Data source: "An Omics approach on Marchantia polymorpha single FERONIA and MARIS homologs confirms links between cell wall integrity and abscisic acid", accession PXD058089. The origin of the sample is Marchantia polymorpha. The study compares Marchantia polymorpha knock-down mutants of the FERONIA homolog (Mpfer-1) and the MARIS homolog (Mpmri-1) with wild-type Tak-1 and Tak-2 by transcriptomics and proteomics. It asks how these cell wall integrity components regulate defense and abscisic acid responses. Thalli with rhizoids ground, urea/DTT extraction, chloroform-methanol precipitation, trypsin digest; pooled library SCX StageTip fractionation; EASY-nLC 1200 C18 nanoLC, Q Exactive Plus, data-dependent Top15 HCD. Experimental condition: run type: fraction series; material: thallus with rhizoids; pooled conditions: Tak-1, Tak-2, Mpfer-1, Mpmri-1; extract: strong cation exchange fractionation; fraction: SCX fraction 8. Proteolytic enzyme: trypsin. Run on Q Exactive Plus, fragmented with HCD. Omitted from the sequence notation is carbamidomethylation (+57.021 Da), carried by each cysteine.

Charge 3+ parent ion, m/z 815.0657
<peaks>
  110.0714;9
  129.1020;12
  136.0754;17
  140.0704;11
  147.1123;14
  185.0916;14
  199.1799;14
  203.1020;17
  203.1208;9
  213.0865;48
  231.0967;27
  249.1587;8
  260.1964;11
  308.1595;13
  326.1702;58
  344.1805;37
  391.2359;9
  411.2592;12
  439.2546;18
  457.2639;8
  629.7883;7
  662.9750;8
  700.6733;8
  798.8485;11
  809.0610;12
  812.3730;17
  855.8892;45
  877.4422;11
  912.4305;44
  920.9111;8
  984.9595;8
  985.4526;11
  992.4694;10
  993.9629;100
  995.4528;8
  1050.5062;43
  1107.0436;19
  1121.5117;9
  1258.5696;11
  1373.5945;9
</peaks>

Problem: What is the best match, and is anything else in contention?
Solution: ETLIYLSHLDHEDTEQQMLK, 0.99

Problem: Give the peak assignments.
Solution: 147.11: y1 | 260.20: y2 | 391.24: y3 | 877.44: y7 | 992.47: y8 | 1121.51: y9 | 1258.57: y10 | 629.79: y10++ | 1373.59: y11 | 812.37: y13++ | 855.89: y14++ | 912.43: y15++ | 993.96: y16++ | 1050.51: y17++ | 700.67: y17+++ | 1107.04: y18++ | 231.10: b2 | 344.18: b3 | 457.26: b4 | 129.10: y1-H2O | 984.96: y16-H2O++ | 985.45: y16-NH3++ | 213.09: b2-H2O | 326.17: b3-H2O | 439.25: b4-H2O | 203.10: a2 | 809.06: parent-H2O+++ | 110.07: immonium H | 136.08: immonium Y